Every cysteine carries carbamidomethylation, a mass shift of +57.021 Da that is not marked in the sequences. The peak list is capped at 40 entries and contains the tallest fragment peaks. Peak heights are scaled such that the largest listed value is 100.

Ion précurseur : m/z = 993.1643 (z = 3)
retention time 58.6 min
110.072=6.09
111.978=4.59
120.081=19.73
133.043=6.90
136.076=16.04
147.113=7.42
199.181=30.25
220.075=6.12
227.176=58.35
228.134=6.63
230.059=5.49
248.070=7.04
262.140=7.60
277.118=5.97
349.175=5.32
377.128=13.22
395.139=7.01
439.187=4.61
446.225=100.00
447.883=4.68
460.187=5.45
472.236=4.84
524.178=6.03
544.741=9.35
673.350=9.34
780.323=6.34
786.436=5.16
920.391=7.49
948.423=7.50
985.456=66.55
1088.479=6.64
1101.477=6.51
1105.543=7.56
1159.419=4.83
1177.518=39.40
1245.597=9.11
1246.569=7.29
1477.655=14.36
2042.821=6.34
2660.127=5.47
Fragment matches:
ion	m/z
y1 +K	147.113
y2 +D	262.140
y3 +S	349.175
y4 +P	446.225
y6 +NI	673.350
y7 +I	786.436
y11	1245.597
b2 +IL	227.176
b11	1105.543
y19-NH3^2	985.456
a2	199.181
internal IN	228.134
internal GCEI	460.187
imm H	110.072
imm C(cam)	133.043
Assignment: ILVPDSAHGTNPASAAMVGCEIINIPSDK, 90%
PTMs: only the fixed ones
Molecular formula: C127H209N35O43S2
Calculated monoisotopic mass: 2976.4685 Da
Protein: Probable glycine dehydrogenase (decarboxylating) subunit 2 (gcvP2, S6A4C1)
Neutral mass: 2976.471 Da
Order taken from the database: V3-N11, P12-V18, G19-I22, N24-I25

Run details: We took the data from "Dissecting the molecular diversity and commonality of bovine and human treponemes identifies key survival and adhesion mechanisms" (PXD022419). Recorded for this sample: organism: Treponema pedis; material: cell pellet. The protease used was trypsin. The experiment used Q Exactive as its mass spectrometer.